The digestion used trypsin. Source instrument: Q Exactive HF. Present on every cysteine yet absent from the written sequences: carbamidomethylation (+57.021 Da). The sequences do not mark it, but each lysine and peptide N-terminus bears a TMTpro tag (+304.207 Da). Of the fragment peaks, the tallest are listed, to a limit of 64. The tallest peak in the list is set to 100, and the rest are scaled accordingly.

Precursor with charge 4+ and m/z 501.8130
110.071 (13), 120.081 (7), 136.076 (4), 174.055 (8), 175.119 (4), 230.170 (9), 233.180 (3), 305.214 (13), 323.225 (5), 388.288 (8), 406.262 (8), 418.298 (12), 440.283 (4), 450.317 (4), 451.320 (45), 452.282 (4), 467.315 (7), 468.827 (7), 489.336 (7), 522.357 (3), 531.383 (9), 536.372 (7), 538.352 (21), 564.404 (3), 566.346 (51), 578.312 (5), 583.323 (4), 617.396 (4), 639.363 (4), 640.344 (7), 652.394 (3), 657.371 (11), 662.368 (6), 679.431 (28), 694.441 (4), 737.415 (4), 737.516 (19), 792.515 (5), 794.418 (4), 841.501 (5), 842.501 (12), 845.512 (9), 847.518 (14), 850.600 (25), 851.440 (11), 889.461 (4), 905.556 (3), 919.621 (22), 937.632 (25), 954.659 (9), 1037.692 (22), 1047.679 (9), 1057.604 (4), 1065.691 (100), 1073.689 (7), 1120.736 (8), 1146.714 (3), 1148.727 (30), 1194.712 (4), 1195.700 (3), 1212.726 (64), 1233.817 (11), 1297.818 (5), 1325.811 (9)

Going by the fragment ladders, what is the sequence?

Neutral mass 2003.223 Da (precursor m/z 501.8130, 4+).

Start at 19.018 (water plus a proton) and follow the y series from the C-terminus:
y1 451.320: +432.302 = K(+304.21)
y2 566.346: +115.026 = D
y3 679.431: +113.085 = L/I
y4 792.515: +113.084 = L/I
Last y ion to whole peptide (MH+): 1211.72 = a gap, not read here

b series read N-terminus first; origin at a proton (1.007):
b1 737.516: +736.509 = K(+304.21) with the terminal +304.21
b2 850.600: +113.084 = L/I
b3 937.632: +87.032 = S
b4 1065.691: +128.059 = Q
b5 1212.726: +147.035 = M(+15.99)
b6 1325.811: +113.085 = L/I
Difference between MH+ less water and the last b ion: 660.41 = a gap, not read here

The peptide KLSQM[+15.9949]ILDK is the match, with a theoretical mass of 2003.227 Da. Caveat: nothing in these steps tells L from I.

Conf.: 99%
Peak annotations:
451.32 y1
566.35 y2
679.43 y3
792.52 y4
737.52 b1
850.60 b2
937.63 b3
1065.69 b4
1212.73 b5
1325.81 b6
919.62 b3-H2O
1047.68 b4-H2O
1148.73 b5-CH4SO
1194.71 b5-H2O
1195.70 b5-NH3
1037.69 a4
1297.82 a6
305.21 intact tag